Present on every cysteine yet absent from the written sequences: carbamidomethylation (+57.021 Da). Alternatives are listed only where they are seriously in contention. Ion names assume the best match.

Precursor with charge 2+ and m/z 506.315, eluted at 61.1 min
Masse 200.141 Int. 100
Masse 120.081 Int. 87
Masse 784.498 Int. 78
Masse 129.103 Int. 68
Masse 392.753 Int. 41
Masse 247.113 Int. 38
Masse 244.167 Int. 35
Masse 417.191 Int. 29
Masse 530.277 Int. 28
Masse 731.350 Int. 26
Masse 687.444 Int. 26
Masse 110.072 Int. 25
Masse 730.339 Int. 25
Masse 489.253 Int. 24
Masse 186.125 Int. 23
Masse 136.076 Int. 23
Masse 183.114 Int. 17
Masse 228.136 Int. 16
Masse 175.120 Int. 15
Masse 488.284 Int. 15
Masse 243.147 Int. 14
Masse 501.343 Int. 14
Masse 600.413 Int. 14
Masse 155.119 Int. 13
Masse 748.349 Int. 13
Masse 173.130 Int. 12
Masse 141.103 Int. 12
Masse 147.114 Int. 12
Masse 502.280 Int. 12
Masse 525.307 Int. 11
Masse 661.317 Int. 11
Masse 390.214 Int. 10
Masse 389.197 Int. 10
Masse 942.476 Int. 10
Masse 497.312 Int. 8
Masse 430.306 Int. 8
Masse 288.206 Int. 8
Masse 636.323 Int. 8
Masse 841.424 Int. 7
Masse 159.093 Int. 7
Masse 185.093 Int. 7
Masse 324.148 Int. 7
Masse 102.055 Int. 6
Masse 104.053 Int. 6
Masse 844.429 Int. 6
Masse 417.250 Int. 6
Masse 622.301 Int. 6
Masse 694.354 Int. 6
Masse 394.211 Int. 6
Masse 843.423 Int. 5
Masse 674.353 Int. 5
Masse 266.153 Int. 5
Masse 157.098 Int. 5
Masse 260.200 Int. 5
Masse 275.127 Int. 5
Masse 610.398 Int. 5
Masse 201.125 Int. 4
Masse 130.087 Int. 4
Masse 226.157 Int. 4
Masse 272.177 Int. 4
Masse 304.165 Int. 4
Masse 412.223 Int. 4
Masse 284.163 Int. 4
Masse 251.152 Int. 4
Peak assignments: 129.103: y1-H2O | 130.087: y1-NH3 | 147.114: y1 | 200.141: a2 | 228.136: b2 | 260.200: y2 | 266.153: int PSV-H2O | 284.163: int PSV | 392.753: y8++ | 394.211: b4-H2O | 412.223: b4 | 430.306: y4 | 497.312: prec-H2O++ | 501.343: y5 | 525.307: int PSVAGL | 600.413: y6 | 687.444: y7 | 784.498: y8
Proposed sequence: NLPSVAGLLK
Probability: 0.99
Mods: none
Bond coverage: 7 of 9
Protein match: Amine oxidase (LOC113930699, A0A6J2EAG7)
Protein's organism: Zalophus californianus
Precursor neutral mass: 1010.615 Da

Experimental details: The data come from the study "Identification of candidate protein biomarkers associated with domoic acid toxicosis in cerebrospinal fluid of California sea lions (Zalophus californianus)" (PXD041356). The analysed material came from Zalophus californianus. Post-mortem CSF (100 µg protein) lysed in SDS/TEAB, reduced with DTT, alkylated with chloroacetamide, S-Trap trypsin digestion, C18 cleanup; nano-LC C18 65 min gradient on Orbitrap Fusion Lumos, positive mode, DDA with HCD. Conditions of this sample: material: cerebrospinal fluid; setting: stranded animals in rehabilitation, collected post-mortem. Digestion enzyme: trypsin. The data come from Orbitrap Fusion Lumos.